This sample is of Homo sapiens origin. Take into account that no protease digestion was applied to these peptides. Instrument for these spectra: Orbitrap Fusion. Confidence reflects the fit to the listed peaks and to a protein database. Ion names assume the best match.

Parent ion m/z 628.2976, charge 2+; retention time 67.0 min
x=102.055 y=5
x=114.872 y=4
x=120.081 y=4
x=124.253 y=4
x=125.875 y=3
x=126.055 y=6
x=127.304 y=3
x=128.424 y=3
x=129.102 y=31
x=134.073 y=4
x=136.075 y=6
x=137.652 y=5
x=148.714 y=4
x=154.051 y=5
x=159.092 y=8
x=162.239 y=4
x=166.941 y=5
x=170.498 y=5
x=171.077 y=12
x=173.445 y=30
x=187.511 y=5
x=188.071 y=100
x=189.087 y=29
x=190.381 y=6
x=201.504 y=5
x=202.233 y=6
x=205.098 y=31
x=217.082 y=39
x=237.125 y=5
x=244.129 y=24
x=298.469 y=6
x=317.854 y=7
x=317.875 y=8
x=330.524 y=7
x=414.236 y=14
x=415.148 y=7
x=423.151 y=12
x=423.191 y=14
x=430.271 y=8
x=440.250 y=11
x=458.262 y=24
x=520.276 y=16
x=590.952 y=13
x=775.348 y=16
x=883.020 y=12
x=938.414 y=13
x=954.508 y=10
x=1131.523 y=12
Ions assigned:
205.098	y1
217.082	b2
775.348	b7
938.414	b8
415.148	b4-18
189.087	a2
520.276	int(KDYL)
102.055	imm E
136.075	imm Y
159.092	imm W
Putative IDs:
1. SESEVKDYLW, 0.90
Mods: none
Chemical formula: C57H82N12O20
Mass error: +3.0 ppm
Bonds covered: 4 of 9
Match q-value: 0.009
Protein: Obscurin (OBSCN, Q5VST9)